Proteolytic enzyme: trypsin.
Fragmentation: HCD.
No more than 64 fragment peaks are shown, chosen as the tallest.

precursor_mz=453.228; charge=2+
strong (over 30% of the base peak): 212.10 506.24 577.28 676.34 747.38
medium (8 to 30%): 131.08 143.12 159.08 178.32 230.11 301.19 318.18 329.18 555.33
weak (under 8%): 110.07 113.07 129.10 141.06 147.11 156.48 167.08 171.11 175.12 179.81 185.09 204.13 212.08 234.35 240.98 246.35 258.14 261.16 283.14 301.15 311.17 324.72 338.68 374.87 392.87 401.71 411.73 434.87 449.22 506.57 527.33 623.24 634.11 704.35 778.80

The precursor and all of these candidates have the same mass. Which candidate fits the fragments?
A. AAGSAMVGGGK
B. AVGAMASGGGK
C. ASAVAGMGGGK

Which one? C, ASAVAGMGGGK. The b and y ion matches total 4 for A, 5 for B and 13 for C.

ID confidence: 99%
Ion assignments:
y1-H2O 129.10
a2 131.08
b2-H2O 141.06
AV-CO internal 143.12
y1 147.11
b2 159.08
AV internal 171.11
y2 204.13
b3-H2O 212.10
b3 230.11
SAV internal 258.14
y3 261.16
y4-NH3 301.15
a4 301.19
b4-H2O 311.17
y4 318.18
b4 329.18
y8++ 338.68
y5 449.22
y6 506.24
y7 577.28
y8 676.34
y9 747.38